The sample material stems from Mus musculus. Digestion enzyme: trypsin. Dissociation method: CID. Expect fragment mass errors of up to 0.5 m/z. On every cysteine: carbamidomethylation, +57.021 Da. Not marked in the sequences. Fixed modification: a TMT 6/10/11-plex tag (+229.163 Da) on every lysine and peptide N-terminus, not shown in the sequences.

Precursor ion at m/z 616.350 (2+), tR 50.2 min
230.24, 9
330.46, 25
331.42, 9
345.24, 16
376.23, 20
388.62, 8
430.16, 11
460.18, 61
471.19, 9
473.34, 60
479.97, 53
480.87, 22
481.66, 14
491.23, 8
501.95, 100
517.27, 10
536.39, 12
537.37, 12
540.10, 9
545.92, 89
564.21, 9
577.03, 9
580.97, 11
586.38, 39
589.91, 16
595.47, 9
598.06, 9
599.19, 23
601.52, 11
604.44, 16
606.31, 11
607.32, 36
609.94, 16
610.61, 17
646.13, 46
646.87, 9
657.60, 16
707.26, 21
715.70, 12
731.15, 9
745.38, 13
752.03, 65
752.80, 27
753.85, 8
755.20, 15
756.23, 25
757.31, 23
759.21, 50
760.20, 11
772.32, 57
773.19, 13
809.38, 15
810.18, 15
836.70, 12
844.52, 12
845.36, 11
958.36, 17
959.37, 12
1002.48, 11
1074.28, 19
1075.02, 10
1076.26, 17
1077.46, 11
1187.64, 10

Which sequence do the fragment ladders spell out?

With a charge of 2+, the precursor at m/z 616.350 amounts to 1230.685 Da as a neutral molecule.

Reading from the C-terminal end, the y series starts at water plus a proton (19.018):
y1 376.23: +357.21 = K(+229.16)
y2 473.34: +97.11 = P
y3 586.38: +113.04 = L/I
y(n) 772.32: +185.94 = maybe W, or A + D, or E + G, or S + V; order not shown
Difference between MH+ and the last y ion: 459.37 = maybe D + D, or E + T, or M + V, after taking off the terminal +229.16; order not shown

Starting from a proton (1.007), the b series reads from the N-terminus:
b1 345.24: +344.23 = D with the terminal +229.16
b2 460.18: +114.94 = D
b3 517.27: +57.09 = G
b4 646.13: +128.86 = E
b5 759.21: +113.08 = L/I
(MH+ - H2O) less the final b ion: 454.47 = maybe K(+229.16) + P; order not shown

The peptide comes out as DDGELPK, calculated mass 1230.686 Da. Telling L from I takes more than these masses.

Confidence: near certain, 99%
Annotation: 345.24 b1; 376.23 y1; 460.18 b2; 473.34 y2; 517.27 b3; 586.38 y3; 607.32 p-H2O++; 646.13 b4; 759.21 b5; 760.20 b5 13C; 772.32 y5; 773.19 y5 13C